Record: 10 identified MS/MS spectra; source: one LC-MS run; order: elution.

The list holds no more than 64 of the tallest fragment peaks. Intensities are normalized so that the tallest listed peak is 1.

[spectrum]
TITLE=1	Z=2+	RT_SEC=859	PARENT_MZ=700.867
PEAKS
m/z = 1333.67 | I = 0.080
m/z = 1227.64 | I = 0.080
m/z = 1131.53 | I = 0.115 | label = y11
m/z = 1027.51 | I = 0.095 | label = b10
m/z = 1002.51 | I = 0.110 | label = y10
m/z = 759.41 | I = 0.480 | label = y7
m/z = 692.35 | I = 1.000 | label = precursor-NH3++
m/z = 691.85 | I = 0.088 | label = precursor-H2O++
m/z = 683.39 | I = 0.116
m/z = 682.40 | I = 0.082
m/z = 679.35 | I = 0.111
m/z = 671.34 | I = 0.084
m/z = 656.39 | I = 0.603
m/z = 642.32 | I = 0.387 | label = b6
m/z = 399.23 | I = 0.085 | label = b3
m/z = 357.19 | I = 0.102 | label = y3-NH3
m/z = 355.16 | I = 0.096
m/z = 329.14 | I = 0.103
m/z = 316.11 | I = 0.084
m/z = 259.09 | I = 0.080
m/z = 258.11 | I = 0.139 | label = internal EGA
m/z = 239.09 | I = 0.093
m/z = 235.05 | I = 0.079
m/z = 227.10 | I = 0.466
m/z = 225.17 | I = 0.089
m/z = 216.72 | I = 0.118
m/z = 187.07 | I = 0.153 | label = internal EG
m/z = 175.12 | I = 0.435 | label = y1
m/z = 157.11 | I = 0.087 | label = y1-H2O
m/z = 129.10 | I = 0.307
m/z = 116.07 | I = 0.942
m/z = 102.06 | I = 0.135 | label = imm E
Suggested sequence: RIEGADNATVAQR
Chance of being right: 90%
Molecular formula: C56H97N21O21
Intensity explained: 49%
Bonds covered: 5 of 12
Protein: Oxidoreductase (FRAAL5173, Q0RFD3)
Stretches of unproven order: R1-I2, G4-D6, N7-V10, A11-Q12

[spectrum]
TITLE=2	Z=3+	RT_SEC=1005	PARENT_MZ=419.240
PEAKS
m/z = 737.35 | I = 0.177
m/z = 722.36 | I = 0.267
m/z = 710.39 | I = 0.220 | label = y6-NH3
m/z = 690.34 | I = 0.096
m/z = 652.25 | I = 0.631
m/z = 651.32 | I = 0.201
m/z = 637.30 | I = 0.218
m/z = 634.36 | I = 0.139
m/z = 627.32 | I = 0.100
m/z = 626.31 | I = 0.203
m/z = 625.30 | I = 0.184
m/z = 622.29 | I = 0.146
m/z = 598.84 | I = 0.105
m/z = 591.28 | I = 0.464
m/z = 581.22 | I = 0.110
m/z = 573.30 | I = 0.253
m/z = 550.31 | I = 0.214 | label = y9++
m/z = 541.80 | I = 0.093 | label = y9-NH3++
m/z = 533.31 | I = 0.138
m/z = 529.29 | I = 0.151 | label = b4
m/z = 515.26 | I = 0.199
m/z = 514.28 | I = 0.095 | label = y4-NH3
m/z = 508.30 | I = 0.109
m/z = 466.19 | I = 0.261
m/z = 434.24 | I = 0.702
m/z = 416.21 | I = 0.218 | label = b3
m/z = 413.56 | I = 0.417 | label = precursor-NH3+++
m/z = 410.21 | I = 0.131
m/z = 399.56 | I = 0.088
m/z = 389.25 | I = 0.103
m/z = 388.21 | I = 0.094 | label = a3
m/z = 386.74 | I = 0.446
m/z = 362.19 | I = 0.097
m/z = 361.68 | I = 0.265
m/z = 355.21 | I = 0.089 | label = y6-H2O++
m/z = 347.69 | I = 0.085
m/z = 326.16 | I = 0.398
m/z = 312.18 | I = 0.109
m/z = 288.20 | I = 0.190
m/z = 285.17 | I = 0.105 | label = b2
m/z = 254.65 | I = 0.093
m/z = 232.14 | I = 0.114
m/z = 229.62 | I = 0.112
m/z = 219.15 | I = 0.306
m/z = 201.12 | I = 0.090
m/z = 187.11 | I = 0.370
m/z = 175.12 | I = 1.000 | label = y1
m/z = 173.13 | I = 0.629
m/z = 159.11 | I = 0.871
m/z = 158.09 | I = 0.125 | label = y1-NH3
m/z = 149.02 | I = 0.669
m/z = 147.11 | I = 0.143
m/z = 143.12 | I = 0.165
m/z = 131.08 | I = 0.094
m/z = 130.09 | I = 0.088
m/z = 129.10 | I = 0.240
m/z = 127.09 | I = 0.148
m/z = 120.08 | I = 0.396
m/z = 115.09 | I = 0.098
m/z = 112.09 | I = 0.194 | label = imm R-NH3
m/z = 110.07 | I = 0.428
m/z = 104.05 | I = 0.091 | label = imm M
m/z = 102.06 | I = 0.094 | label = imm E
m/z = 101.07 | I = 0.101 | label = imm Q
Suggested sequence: RQMLPVRAER
Chance of being right: 99%
Molecular formula: C52H94N20O14S
Intensity explained: 22%
Bonds covered: 5 of 9
Protein: DUF3501 domain-containing protein (FRAAL5115, Q0RFI8)
Stretches of unproven order: P5-E9

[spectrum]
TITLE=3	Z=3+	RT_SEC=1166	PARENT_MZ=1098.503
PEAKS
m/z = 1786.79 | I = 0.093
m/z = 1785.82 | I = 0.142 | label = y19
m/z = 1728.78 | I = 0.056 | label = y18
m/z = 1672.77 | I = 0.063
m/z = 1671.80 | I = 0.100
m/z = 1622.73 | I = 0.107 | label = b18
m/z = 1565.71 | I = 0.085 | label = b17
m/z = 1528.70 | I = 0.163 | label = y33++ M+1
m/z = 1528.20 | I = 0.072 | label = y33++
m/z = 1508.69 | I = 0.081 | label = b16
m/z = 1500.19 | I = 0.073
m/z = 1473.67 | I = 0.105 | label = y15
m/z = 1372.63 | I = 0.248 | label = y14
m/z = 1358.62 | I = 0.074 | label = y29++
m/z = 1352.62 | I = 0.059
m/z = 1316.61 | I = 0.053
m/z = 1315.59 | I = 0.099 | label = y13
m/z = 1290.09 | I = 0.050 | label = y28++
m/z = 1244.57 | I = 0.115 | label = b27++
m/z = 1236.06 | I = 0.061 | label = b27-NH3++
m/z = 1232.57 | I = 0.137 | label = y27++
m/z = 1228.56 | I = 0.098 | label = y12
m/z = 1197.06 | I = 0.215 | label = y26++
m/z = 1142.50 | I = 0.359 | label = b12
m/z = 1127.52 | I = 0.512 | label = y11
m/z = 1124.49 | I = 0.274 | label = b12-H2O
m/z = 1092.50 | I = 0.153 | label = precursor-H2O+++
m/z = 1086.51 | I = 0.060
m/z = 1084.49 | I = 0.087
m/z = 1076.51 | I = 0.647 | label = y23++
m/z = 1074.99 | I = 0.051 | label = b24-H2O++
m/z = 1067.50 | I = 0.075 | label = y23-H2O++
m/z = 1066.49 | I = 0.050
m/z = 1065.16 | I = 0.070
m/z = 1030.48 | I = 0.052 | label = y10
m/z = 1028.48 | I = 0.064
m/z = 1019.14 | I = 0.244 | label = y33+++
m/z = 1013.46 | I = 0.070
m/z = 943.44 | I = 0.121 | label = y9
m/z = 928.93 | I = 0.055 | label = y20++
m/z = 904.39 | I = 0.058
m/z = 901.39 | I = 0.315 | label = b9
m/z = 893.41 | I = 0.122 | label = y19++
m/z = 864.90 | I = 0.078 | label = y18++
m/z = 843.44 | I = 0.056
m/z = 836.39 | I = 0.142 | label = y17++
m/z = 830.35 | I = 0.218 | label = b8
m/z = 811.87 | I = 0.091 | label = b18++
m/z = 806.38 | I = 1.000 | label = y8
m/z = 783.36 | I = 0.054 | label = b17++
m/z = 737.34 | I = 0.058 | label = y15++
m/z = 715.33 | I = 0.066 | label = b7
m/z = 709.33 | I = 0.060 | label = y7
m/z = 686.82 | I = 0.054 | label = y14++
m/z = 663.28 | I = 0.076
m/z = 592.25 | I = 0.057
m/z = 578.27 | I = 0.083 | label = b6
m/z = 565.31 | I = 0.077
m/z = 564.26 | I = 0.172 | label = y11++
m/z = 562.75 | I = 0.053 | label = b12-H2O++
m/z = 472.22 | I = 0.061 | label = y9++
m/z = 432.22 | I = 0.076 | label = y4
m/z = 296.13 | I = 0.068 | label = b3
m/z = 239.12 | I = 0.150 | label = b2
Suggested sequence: THGPGQHDAPGSPPTAGGPTTGSTPSHPGGYGAER
Chance of being right: 99%
Molecular formula: C138H205N45O50
Intensity explained: 86%
Bonds covered: 21 of 34
Protein: Uncharacterized protein (FRAAL1024, Q0RRX6)
Stretches of unproven order: T1-H2, P4-Q6, P10-S12, P13-T15, P19-T20, G29-Y31, G32-R35

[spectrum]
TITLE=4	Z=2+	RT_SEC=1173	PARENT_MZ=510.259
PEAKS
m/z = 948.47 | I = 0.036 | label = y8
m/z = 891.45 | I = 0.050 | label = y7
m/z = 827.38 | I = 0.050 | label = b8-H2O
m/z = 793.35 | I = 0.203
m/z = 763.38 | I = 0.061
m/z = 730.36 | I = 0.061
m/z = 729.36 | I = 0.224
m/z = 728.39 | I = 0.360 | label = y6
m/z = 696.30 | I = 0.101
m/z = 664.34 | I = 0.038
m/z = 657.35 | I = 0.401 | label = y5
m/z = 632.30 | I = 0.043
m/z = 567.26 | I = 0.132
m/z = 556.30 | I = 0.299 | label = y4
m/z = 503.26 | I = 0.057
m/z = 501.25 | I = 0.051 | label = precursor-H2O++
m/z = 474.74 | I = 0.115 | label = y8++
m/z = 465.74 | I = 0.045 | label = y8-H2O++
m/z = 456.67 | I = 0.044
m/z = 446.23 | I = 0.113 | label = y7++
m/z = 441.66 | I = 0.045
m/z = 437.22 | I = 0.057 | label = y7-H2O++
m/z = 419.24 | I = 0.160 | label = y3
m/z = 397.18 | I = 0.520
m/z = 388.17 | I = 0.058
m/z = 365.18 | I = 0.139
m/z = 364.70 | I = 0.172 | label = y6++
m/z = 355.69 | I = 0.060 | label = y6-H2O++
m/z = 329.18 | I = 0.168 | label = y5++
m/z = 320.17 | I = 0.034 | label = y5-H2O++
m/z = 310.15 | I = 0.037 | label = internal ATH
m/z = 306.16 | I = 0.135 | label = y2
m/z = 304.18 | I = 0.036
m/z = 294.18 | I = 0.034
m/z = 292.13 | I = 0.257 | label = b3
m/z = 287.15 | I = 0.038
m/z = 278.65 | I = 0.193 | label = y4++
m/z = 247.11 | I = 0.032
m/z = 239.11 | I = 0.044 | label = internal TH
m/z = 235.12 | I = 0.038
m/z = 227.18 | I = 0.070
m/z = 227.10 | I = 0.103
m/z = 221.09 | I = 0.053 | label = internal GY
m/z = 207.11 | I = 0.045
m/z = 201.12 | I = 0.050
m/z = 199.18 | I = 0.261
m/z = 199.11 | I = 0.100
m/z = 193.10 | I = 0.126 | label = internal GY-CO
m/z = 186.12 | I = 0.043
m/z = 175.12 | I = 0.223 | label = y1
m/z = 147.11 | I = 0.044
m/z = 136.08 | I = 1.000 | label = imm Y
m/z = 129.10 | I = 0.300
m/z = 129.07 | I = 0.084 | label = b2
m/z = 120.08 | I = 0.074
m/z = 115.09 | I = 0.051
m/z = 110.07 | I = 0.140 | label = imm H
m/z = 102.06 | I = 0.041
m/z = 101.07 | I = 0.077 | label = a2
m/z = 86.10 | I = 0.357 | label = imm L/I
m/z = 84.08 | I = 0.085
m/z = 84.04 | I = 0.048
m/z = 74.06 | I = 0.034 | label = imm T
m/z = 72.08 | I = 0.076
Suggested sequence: AGYATHIMR
Chance of being right: 99%
Molecular formula: C44H70N14O12S
Intensity explained: 60%
Bonds covered: 8 of 8
Protein: Succinate dehydrogenase cytochrome B subunit (sdhC, Q0RE28)
Stretches of unproven order: none

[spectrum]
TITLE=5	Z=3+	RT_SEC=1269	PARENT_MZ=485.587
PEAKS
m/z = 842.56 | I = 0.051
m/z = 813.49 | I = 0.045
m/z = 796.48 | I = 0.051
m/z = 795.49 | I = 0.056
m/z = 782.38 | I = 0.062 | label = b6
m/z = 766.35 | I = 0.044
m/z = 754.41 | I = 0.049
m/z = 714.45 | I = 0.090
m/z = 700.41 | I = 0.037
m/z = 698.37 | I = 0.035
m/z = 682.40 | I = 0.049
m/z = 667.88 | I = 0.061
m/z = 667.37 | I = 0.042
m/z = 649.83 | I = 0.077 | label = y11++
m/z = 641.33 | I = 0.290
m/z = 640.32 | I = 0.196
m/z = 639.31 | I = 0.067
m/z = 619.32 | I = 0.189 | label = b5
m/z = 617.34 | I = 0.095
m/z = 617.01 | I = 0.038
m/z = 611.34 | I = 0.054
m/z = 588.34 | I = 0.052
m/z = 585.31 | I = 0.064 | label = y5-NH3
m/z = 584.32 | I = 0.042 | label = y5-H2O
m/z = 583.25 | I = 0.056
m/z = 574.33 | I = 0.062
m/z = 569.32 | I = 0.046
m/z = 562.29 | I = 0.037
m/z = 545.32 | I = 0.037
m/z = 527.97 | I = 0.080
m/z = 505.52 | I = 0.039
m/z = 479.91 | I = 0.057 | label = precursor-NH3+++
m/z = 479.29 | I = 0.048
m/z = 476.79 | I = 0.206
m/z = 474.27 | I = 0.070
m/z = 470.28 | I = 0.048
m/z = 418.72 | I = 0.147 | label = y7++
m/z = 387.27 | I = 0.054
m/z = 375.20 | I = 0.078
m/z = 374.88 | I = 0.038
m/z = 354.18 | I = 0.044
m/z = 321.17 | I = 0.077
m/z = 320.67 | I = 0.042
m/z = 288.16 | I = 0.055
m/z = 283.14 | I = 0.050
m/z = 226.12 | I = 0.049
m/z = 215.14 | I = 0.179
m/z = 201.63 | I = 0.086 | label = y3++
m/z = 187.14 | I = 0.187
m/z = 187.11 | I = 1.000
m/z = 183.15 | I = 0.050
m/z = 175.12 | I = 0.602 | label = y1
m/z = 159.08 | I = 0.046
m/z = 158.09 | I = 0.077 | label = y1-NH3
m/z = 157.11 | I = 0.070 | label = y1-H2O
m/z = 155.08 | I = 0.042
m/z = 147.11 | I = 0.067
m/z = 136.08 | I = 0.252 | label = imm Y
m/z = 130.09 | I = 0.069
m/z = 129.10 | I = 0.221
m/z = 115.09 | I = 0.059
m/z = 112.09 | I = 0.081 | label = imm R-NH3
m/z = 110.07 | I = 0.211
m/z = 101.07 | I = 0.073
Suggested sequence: RLYADYAAEARR
Chance of being right: 90%
Molecular formula: C63H99N21O19
Intensity explained: 27%
Bonds covered: 5 of 11
Protein: Multifunctional fusion protein (glyQS, Q0RP65)
Stretches of unproven order: L2-D5, A7-E9, A10-R11
Another precursor seems to contribute: GPQADNVTPA/2 at m/z 485.24, with b2 155.08, y2 187.11, b3 283.14, y3 288.16, b4 354.18, b6 583.25

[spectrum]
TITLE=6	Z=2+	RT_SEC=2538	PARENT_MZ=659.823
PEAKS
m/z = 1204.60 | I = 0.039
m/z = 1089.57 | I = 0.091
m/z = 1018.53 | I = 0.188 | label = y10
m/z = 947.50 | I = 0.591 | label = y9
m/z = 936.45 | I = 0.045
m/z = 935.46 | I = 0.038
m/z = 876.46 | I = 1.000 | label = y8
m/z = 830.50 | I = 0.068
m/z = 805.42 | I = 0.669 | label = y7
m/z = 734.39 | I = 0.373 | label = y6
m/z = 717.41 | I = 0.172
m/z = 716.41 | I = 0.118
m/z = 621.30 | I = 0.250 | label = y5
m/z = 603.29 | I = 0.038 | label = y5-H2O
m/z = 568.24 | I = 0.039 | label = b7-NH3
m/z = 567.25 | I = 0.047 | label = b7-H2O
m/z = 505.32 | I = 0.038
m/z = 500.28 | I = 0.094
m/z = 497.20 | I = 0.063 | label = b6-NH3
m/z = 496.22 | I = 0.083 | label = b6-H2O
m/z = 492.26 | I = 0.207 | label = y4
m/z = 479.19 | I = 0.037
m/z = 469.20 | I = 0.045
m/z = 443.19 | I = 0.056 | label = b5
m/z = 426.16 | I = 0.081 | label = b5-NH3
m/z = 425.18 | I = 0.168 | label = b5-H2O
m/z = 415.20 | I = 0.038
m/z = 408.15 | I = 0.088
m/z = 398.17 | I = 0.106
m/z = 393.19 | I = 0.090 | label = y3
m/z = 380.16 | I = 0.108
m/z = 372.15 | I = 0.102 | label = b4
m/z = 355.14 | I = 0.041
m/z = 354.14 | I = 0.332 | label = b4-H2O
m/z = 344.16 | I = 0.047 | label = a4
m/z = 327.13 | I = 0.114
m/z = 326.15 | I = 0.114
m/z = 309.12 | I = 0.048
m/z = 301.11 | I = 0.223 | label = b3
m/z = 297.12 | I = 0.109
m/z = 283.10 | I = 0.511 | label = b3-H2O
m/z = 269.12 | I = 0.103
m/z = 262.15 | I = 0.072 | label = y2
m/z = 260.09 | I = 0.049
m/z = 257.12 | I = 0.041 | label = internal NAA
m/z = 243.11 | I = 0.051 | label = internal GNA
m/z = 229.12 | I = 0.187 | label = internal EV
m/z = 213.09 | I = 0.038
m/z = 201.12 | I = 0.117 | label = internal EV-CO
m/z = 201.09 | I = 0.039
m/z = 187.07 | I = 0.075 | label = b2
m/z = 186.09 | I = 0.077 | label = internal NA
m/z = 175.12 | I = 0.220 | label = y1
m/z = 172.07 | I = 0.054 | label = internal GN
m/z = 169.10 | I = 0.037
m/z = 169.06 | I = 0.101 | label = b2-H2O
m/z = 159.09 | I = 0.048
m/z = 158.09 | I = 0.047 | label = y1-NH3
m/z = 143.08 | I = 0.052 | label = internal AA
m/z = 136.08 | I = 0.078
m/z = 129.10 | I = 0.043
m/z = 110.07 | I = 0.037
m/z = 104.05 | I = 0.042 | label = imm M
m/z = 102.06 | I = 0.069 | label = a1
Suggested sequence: EGNAAAALEVMSR
Chance of being right: 99%
Molecular formula: C53H91N17O20S
Intensity explained: 76%
Bonds covered: 11 of 12
Protein: Serine/threonine protein phosphatase (FRAAL0280, Q0RTY8)
Stretches of unproven order: E1-G2

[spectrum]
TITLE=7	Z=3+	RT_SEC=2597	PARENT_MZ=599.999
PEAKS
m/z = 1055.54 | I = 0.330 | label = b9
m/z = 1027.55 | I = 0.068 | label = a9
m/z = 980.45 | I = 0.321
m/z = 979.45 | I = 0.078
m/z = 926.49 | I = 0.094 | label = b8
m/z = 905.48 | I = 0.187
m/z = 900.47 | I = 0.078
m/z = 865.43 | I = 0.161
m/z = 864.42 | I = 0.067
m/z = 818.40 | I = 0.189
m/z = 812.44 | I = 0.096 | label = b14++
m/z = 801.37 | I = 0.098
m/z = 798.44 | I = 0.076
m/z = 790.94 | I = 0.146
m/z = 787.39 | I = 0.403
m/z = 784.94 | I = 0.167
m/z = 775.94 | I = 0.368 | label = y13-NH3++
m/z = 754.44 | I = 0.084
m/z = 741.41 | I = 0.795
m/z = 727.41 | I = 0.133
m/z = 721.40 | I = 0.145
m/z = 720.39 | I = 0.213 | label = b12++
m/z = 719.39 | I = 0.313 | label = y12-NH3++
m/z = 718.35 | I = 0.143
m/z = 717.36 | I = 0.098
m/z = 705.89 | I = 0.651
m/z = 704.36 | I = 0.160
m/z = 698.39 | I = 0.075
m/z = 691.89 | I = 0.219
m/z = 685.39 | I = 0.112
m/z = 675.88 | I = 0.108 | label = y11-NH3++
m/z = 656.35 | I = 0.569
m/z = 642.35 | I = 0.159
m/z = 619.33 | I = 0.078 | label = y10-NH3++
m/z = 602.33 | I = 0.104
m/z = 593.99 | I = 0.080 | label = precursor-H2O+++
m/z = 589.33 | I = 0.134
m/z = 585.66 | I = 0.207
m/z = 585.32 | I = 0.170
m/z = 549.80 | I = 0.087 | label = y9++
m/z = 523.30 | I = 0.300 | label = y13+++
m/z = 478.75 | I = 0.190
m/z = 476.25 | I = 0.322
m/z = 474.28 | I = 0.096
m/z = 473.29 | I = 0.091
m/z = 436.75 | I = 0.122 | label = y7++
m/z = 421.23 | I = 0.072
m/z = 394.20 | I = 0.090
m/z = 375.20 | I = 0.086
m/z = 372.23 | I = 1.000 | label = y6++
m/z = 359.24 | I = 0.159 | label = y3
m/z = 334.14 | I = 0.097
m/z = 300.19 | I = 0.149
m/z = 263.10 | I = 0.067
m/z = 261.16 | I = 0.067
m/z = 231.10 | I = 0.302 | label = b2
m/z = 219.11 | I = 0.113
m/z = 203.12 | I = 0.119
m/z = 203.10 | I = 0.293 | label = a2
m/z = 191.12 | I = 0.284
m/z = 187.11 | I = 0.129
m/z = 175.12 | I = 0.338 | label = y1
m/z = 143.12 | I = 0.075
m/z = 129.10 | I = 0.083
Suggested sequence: TELSIRPEEIRDALR
Chance of being right: 90%
Molecular formula: C76H132N24O26
Intensity explained: 35%
Bonds covered: 6 of 14
Protein: ATP synthase subunit alpha (atpA, Q0RDB2)
Stretches of unproven order: T1-E2, L3-R6, P7-E8, I10-D12, A13-L14

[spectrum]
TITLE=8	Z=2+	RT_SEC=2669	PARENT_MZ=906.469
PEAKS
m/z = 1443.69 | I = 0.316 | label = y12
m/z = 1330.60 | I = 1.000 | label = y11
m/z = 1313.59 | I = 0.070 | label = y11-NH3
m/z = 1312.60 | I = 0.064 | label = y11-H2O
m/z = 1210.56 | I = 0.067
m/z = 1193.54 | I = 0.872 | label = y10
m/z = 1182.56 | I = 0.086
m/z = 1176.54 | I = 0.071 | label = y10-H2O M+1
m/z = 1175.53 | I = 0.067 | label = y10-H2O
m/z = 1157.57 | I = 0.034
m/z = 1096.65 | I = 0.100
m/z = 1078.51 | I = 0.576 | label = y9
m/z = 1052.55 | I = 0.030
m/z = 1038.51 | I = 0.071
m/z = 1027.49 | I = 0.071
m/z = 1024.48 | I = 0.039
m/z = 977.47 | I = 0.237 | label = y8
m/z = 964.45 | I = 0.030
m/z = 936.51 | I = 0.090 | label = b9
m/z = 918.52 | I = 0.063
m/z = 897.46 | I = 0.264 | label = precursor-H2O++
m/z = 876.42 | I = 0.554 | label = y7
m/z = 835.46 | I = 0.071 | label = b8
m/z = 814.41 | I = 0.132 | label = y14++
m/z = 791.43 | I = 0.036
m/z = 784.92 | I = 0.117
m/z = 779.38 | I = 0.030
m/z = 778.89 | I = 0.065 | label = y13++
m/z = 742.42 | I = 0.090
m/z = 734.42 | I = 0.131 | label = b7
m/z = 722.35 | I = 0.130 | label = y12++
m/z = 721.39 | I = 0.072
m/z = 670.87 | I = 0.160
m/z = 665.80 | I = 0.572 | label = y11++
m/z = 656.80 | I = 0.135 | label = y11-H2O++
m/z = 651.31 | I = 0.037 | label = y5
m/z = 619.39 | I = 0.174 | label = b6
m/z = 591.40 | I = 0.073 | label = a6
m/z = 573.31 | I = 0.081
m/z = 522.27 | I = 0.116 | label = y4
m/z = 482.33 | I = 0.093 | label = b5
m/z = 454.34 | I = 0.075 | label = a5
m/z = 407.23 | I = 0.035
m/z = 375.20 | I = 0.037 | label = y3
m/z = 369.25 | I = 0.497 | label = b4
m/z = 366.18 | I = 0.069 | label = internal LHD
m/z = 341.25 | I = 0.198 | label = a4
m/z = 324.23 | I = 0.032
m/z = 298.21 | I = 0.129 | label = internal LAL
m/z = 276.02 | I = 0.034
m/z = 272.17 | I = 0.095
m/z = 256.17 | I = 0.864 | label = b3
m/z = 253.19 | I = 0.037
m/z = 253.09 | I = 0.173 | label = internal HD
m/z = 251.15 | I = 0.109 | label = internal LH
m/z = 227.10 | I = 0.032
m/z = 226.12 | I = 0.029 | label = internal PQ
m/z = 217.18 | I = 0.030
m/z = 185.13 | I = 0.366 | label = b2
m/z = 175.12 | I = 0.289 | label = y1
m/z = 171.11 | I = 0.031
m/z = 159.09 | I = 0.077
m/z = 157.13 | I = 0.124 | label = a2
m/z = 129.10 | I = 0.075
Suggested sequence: ALALLHDTTPQEFAER
Chance of being right: 99%
Molecular formula: C80H126N22O26
Intensity explained: 84%
Bonds covered: 12 of 15
Protein: HTH-type transcriptional regulator (FRAAL1314, Q0RR48)
Stretches of unproven order: A1-L2, P10-Q11, A14-E15

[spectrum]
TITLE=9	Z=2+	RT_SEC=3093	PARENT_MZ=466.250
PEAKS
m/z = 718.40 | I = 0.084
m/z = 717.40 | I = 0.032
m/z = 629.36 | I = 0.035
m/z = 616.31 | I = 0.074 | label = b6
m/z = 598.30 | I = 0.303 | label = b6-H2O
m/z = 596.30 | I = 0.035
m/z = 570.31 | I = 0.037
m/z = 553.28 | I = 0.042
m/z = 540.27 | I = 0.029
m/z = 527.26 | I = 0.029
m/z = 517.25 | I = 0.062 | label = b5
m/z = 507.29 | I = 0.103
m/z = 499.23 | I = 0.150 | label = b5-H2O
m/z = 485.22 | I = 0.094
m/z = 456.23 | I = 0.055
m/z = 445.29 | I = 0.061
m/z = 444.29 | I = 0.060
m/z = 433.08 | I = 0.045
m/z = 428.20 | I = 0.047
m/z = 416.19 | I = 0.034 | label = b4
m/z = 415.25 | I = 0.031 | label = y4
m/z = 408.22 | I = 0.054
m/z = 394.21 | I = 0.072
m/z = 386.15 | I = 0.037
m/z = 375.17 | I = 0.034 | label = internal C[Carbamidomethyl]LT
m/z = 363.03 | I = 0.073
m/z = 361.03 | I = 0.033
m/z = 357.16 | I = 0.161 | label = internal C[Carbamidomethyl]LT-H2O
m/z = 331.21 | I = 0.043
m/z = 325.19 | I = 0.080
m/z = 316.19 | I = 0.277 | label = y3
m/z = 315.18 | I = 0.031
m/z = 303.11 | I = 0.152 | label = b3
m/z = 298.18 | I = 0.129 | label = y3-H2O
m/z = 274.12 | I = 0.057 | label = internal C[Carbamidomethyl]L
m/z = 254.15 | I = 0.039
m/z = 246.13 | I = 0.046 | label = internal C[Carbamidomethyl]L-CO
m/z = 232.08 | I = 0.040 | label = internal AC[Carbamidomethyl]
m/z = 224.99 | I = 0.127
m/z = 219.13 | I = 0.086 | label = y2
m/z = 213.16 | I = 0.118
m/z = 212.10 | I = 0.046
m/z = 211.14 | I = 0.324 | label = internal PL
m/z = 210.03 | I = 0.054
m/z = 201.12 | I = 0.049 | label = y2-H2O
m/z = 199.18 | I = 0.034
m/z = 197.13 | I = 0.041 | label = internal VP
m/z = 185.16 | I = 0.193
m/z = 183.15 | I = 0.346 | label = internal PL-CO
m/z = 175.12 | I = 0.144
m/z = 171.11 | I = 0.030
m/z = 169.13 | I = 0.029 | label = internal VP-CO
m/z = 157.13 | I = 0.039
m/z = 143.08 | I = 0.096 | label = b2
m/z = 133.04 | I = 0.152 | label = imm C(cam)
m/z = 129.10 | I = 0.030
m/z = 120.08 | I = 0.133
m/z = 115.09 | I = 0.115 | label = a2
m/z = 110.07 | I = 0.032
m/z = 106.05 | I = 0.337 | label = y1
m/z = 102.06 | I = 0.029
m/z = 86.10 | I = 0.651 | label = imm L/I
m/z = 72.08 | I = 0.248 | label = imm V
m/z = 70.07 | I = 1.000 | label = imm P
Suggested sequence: AAC[Carbamidomethyl]LTVPLS
Chance of being right: 99%
Molecular formula: C40H70N10O13S
Intensity explained: 69%
Bonds covered: 7 of 8
Protein: Superoxide dismutase (FRAAL6501, Q0RBR0)
Stretches of unproven order: none

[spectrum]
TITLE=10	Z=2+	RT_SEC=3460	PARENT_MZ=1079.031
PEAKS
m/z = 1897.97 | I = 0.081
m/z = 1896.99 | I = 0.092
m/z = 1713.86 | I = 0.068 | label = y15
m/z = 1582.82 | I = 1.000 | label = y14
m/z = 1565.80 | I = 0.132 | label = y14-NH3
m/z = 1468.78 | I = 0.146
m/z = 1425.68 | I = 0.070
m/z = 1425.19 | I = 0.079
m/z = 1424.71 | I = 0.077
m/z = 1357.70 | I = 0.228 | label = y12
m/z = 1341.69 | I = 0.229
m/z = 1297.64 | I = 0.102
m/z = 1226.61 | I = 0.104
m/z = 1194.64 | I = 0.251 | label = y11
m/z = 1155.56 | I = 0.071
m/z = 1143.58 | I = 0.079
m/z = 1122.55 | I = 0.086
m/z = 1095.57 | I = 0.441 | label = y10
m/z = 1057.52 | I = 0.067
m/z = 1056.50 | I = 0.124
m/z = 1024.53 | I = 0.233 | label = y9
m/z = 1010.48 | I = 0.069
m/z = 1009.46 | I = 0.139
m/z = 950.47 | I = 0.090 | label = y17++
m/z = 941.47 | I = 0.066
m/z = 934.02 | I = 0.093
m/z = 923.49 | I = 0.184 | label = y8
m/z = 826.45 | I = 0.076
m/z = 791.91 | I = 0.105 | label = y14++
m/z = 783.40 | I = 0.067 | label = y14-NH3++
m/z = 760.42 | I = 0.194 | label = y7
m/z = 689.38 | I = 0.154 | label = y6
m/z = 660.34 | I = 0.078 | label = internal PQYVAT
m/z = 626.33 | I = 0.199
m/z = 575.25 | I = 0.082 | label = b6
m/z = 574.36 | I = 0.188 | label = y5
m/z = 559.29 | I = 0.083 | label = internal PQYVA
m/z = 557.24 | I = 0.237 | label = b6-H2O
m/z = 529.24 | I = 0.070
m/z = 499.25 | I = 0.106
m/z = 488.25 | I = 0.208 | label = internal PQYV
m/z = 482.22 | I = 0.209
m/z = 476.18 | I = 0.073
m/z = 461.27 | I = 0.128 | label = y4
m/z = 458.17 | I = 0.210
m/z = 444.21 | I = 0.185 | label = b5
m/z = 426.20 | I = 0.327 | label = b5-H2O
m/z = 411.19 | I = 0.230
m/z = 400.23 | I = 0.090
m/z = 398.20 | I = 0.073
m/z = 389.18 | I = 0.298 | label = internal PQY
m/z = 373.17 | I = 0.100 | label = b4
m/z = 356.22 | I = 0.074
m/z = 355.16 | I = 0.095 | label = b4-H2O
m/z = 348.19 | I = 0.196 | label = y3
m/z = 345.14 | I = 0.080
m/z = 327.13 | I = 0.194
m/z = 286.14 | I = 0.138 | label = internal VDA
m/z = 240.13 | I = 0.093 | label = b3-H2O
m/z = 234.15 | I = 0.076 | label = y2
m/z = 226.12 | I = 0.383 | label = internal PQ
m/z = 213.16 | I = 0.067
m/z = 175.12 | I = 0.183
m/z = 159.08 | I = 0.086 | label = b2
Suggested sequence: GTVDAMPQYVATYADLLNSK
Chance of being right: 99%
Molecular formula: C95H149N23O32S
Intensity explained: 62%
Bonds covered: 16 of 19
Protein: Amino acid ABC transporter amino acid-binding protein (FRAAL6729, Q0RB36)
Stretches of unproven order: G1-T2, P7-Q8, S19-K20

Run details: The sample comes from Frankia alni ACN14a. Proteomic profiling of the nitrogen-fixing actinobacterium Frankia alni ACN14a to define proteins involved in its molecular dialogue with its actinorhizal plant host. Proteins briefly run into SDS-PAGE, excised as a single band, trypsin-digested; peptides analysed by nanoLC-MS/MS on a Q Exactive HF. Recorded for this sample: strain: ACN14a. Cleavage enzyme: trypsin.